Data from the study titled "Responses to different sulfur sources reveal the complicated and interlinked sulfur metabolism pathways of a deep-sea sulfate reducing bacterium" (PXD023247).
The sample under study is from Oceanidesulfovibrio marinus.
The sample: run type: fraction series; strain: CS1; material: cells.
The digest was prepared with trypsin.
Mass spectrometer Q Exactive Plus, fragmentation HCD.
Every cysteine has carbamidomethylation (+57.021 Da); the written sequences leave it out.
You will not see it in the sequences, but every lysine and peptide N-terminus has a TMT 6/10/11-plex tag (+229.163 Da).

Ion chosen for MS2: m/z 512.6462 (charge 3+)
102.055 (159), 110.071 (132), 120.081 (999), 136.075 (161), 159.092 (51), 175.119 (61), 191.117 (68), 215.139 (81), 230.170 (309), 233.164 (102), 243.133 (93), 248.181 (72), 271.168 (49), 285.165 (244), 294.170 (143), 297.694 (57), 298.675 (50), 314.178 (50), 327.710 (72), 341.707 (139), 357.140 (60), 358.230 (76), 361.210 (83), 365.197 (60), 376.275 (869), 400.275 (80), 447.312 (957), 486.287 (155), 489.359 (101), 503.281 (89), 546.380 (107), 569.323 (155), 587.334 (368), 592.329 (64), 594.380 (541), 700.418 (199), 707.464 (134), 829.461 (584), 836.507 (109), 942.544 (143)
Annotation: 102.055 -> Imm-E; 120.081 -> Imm-F; 215.139 -> TI internal; 230.170 -> cleaved tag; 243.133 -> IE internal; 297.694 -> y(3)++; 358.230 -> b(1)+; 376.275 -> y(1)+; 447.312 -> y(2)+; 486.287 -> b(2)+; 569.323 -> b(3)-H2O+; 587.334 -> b(3)+; 594.380 -> y(3)+; 700.418 -> b(4)+; 707.464 -> y(4)+; 829.461 -> b(5)+; 836.507 -> y(5)+; 942.544 -> b(6)+
Top candidate: QQTIELFAK (high, 99%)
Calculated mass: 1534.9125 Da
Matched intensity: 75%
Backbone bonds with an ion: 8 of 8
Organism: Oceanidesulfovibrio marinus
Stretches of unproven order: none